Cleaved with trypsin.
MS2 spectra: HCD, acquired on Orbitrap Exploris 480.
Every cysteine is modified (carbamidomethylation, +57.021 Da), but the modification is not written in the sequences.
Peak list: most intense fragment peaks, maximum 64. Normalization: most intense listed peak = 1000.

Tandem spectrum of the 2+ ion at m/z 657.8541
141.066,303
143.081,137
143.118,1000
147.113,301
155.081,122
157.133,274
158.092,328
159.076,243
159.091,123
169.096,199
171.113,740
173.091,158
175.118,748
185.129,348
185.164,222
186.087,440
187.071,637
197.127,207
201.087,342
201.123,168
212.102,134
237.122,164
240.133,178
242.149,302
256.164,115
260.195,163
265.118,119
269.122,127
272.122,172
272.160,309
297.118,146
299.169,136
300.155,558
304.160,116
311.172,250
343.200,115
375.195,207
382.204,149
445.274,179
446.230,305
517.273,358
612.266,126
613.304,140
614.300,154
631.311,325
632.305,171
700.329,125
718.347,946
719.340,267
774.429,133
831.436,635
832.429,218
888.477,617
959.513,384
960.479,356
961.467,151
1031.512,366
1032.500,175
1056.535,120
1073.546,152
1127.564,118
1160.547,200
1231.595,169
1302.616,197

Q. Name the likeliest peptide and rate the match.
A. GLANAGGDTINAIK, probability 99%

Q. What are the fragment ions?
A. 147.113: y1; 260.195: y2; 445.274: y4; 774.429: y7; 888.477: y9; 959.513: y10; 1073.546: y11; 171.113: b2; 242.149: b3; 1056.535: y11-NH3; 1127.564: y12-NH3; 143.118: a2; 186.087: AGG internal; 299.169: LAN internal

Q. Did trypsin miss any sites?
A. Zero.

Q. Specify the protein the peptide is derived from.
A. ABC-type transporter, periplasmic component (Rmet_3518, Q1LHI6), residues 226 to 239.